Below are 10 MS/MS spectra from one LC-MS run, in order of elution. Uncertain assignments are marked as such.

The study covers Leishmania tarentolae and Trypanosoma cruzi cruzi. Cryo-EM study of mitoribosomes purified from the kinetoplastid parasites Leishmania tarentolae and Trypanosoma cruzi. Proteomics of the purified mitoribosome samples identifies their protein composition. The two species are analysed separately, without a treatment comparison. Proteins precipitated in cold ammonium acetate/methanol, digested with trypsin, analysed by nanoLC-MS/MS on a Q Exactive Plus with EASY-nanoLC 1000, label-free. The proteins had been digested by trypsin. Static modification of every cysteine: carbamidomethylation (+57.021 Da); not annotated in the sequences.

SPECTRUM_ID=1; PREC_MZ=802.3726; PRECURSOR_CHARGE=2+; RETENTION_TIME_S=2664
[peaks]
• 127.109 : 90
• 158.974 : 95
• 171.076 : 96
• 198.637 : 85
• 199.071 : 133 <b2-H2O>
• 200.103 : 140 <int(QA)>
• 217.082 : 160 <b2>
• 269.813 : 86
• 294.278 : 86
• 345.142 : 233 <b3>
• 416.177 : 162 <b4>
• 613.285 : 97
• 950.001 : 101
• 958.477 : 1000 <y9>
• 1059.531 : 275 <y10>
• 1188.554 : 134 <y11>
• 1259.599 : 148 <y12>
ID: SEQAETPGACVQQAK
ID confidence: 90%
From protein: Uncharacterized protein (LtaPh_3317300, A0A640KWM2); Taxon: Leishmania tarentolae; Precursor neutral mass: 1602.731 Da

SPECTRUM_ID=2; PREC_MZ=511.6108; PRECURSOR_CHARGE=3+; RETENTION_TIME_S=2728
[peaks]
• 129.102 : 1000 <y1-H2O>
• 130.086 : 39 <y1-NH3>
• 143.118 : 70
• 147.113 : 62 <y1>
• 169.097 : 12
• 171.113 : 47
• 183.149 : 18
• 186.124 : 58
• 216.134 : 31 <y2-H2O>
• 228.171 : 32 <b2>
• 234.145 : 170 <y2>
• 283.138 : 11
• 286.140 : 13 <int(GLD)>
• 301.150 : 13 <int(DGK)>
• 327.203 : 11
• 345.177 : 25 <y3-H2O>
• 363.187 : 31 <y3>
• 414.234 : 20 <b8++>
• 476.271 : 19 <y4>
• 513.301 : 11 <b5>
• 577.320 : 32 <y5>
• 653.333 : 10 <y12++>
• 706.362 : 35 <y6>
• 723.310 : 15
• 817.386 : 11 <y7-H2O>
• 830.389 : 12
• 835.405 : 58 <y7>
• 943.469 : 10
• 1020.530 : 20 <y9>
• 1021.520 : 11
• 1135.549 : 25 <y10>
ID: VKGLDGKEETLESK
ID confidence: 99%
From protein: Dihydrolipoyl dehydrogenase (LtaPh_3235200, A0A640KRD1); Taxon: Leishmania tarentolae; Precursor neutral mass: 1531.811 Da

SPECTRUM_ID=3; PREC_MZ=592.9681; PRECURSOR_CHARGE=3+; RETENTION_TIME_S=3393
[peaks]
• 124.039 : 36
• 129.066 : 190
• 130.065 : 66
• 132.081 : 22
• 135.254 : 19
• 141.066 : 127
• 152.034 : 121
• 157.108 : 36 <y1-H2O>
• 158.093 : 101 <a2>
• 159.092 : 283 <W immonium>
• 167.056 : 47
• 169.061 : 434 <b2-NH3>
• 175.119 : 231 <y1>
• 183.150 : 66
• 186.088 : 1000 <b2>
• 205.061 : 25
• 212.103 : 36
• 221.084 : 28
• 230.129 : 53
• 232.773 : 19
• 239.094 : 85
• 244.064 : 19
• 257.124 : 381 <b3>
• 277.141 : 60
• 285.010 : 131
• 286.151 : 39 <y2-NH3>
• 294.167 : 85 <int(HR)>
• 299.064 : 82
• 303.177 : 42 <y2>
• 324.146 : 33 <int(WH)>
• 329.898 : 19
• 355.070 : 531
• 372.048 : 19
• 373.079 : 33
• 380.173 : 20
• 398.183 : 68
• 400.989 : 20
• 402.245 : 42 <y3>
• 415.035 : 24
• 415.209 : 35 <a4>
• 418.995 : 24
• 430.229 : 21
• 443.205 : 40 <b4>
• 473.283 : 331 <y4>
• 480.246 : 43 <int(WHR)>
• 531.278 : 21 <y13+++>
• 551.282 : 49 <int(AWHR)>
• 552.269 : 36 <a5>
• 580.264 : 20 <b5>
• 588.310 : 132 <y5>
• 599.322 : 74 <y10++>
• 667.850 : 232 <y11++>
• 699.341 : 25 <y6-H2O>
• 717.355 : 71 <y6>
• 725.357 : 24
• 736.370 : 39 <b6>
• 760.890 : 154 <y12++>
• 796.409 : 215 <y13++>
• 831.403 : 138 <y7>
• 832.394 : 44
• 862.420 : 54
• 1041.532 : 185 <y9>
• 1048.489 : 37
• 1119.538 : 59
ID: GQAWHRPINEDAVQR
ID confidence: 99%
From protein: Uncharacterized protein (LtaPh_2206691, A0A640KGV0); Taxon: Leishmania tarentolae; Precursor neutral mass: 1775.882 Da

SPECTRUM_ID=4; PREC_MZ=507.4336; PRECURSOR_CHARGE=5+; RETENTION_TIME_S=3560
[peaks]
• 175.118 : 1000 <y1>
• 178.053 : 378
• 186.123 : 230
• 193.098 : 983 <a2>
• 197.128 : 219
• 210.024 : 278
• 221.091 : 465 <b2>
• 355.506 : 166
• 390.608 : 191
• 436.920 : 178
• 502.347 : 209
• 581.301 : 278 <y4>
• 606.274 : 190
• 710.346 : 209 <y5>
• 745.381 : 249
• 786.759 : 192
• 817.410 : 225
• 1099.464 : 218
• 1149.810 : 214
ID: YGYTQHTTHDDFQTKEYKDR
ID confidence: 60%
Precursor neutral mass: 2532.132 Da

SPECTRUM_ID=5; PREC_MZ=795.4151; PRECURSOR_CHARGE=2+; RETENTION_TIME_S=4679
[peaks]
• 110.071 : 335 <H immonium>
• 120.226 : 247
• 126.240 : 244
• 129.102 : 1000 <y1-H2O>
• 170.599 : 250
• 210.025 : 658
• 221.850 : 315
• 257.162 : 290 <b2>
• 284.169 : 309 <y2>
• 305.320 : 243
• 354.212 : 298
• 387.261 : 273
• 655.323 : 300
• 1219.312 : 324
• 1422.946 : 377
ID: KQFDVQYHIFHK
ID confidence: 60%
Precursor neutral mass: 1588.816 Da

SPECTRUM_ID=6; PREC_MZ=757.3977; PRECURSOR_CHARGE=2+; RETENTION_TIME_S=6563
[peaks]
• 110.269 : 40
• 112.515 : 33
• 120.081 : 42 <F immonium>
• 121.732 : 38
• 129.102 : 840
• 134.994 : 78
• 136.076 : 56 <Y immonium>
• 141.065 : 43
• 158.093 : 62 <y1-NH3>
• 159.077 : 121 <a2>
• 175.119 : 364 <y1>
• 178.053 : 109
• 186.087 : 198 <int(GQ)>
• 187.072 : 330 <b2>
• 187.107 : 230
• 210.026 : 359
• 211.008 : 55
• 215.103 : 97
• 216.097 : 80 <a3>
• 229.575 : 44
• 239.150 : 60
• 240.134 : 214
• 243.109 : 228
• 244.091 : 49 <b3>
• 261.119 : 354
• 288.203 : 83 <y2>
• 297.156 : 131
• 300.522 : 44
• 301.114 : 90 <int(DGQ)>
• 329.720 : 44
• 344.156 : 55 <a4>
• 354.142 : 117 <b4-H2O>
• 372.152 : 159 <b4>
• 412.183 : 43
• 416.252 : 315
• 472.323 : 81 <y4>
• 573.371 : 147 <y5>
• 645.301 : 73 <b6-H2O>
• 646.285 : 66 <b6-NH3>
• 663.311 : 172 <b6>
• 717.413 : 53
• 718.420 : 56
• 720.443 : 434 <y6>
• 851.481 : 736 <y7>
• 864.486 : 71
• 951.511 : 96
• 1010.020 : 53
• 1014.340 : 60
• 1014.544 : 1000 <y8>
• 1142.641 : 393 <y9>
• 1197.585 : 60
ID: ADGQKYMFTALIR
ID confidence: 99%
From protein: Ribosomal protein S9 (LtaPh_2314400, A0A640KID9); Taxon: Leishmania tarentolae; Precursor neutral mass: 1512.781 Da

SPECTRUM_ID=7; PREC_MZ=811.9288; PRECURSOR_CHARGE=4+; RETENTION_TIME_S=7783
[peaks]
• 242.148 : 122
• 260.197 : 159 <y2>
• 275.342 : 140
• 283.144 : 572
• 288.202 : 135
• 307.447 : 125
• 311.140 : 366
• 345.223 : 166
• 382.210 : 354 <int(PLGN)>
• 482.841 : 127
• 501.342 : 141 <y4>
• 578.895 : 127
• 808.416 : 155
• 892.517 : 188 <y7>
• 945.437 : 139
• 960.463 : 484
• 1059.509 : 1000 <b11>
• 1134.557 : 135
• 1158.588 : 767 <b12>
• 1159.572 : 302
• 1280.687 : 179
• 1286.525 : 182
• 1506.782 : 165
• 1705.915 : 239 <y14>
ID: GGSSELDRSVAVPLGNPETVKQMYEVQILK
ID confidence: 60%
Precursor neutral mass: 3243.686 Da

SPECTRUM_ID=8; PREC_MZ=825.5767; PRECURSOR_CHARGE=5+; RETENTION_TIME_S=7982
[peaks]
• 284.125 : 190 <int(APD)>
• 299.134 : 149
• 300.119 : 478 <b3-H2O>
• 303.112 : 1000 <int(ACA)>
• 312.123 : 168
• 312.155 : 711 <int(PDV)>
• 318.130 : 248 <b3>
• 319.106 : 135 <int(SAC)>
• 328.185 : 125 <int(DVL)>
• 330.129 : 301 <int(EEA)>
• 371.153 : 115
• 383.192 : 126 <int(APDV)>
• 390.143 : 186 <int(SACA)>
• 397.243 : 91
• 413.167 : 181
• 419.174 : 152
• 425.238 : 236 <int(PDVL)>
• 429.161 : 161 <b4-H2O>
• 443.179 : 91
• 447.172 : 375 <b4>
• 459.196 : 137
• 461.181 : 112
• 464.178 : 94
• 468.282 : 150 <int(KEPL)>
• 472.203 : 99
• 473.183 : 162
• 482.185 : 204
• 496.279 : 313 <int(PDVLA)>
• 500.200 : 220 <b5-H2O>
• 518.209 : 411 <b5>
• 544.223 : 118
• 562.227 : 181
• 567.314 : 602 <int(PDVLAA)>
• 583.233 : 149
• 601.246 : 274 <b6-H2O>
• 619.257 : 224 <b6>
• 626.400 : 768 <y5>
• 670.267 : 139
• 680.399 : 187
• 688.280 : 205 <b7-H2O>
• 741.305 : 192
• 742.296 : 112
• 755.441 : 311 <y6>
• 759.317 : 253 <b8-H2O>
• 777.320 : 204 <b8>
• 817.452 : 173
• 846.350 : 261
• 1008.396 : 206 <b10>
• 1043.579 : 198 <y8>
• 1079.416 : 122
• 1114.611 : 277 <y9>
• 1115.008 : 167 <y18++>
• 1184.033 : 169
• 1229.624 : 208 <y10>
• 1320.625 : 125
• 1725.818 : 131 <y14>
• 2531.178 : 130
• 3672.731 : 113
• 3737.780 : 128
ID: STEEATSACAAPDVLAAIHDCIDQACHDACKEPLQLR
ID confidence: 90%
From protein: A-kinase anchor protein 7-like phosphoesterase domain-containing protein (LtaPh_3207000, A0A640KNW8); Taxon: Leishmania tarentolae; Precursor neutral mass: 4122.847 Da

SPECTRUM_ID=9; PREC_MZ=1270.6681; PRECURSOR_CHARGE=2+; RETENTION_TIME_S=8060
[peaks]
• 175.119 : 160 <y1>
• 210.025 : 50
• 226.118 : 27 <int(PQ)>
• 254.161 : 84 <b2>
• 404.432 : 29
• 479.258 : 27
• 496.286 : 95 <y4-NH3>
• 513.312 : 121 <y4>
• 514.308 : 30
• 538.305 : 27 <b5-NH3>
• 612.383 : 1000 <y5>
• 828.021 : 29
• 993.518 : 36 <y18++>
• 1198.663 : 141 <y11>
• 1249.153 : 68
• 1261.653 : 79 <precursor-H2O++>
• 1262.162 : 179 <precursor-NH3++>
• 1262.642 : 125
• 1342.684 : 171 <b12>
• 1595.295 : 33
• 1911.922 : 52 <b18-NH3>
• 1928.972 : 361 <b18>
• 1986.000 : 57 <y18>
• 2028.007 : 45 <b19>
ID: RPSLTPPLMGYEPGFGLDVPQLR
ID confidence: 90%
From protein: Uncharacterized protein (LtaPh_3315600, A0A640KQV2); Taxon: Leishmania tarentolae; Precursor neutral mass: 2539.322 Da

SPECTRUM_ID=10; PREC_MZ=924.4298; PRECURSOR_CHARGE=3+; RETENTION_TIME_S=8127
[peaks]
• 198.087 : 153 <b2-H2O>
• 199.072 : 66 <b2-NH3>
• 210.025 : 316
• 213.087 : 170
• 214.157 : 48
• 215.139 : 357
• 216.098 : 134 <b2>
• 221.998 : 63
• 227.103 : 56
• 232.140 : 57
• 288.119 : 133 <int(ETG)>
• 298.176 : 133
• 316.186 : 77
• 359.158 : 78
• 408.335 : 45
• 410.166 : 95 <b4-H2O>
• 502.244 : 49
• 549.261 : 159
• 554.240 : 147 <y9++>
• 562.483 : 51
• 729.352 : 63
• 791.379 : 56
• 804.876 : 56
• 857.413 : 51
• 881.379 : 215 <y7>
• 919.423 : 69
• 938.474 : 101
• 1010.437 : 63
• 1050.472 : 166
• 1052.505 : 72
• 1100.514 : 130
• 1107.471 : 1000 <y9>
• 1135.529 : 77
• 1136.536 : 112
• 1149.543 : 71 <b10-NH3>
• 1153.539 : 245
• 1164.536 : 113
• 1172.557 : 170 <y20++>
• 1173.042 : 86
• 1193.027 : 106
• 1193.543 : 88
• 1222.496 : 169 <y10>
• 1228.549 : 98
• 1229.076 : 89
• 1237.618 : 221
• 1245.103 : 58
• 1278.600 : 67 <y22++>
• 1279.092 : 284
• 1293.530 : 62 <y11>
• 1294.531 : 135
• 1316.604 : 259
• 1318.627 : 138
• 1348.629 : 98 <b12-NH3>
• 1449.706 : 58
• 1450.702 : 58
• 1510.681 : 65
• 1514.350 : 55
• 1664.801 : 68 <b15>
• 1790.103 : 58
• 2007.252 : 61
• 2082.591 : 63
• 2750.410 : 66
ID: QSPDPIDRAWAQLADPETGCAWMR
ID confidence: 90%
From protein: Nudix hydrolase domain-containing protein (LtaPh_3226300, A0A640KVK5); Taxon: Leishmania tarentolae; Precursor neutral mass: 2770.268 Da